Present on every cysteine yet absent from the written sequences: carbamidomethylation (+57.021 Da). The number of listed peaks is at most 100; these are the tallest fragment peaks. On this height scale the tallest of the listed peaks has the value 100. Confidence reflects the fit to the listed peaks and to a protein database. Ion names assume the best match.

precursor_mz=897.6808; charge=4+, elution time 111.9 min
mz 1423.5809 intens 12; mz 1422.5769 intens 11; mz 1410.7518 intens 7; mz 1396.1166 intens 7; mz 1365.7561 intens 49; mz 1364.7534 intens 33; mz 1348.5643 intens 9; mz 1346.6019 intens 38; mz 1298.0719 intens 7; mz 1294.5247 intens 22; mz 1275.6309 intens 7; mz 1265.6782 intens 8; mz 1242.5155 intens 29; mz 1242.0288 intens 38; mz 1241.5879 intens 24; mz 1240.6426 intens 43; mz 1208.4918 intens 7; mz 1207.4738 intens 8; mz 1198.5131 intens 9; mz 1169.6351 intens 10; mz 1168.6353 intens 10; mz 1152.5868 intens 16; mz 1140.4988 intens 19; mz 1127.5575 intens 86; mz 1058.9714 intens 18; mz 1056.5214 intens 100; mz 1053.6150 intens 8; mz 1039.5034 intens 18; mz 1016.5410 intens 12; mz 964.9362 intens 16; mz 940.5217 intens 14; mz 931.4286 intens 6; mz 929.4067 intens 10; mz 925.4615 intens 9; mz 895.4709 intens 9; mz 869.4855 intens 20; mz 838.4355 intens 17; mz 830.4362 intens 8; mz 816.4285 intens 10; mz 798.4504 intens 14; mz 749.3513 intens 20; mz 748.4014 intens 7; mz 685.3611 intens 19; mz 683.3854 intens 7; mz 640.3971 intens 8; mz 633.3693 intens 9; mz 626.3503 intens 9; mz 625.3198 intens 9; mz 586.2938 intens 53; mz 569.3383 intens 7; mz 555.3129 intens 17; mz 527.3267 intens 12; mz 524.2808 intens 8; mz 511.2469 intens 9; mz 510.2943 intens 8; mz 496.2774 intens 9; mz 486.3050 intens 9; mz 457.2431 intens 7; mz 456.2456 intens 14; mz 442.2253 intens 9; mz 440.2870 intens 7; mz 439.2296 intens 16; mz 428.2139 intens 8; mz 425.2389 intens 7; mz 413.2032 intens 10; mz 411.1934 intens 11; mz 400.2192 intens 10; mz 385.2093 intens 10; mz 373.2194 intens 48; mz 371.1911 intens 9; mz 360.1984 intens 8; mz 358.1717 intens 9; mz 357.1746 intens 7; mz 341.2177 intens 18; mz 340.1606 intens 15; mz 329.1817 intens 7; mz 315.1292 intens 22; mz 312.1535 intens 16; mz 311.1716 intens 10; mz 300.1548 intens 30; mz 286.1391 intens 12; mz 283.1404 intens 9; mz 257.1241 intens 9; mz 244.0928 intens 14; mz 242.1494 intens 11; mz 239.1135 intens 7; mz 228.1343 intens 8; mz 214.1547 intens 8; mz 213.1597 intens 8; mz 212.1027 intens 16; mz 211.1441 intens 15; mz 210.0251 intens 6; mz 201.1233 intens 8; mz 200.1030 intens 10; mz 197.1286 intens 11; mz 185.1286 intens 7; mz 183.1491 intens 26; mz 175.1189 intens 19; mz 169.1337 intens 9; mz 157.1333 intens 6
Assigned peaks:
mz,ion
175.1189,y1 +R
360.1984,y3 +GQ
625.3198,y5 +HQ
749.3513,y11^2
929.4067,y15^2
964.9362,y16^2 +A
1058.9714,y18^2 +GM
1140.4988,y19^2 +Y
1298.0719,y22^2 +ISD
1346.6019,y23^2 +P
1396.1166,y24^2 +V
257.1241,b3 +GAQ
358.1717,b4 +T
457.2431,b5 +V
239.1135,b3-H2O
340.1606,b4-H2O
439.2296,b5-H2O
Best match: GAQTVQLVVPISDYGMATSGDYRNYFEHQGQR [90%]
Calculated monoisotopic mass: 3586.6899 Da; Precursor error: +1.2 ppm; Intensity explained: 15%; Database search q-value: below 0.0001; Protein match: FAD:protein FMN transferase (apbE, Q5LLK1); Residues: 244-275; Organism: Ruegeria pomeroyi; Measured neutral mass: 3586.694 Da
Likely also present: SIKNEMISIPNAQLLNSDVINYSK, 3+, precursor 897.81. Ions: b2 201.1233, b7 816.4285, y7 838.4355, y8 925.4615, b9 1016.5410, y9 1039.5034, y10 1152.5868, y11 1265.6782

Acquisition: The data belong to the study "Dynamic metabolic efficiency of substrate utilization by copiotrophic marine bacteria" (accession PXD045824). Organisms in this study: Alteromonas macleodii and Ruegeria pomeroyi DSS-3. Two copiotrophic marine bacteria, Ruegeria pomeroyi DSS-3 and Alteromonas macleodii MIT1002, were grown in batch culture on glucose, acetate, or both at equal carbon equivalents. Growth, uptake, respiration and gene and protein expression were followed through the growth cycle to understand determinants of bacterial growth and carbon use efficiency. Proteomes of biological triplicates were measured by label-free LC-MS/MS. Sample conditions: strain: DSS-3; material: cells; medium: glucose + acetate. Enzyme: trypsin. The mass spectrometer was Orbitrap Fusion.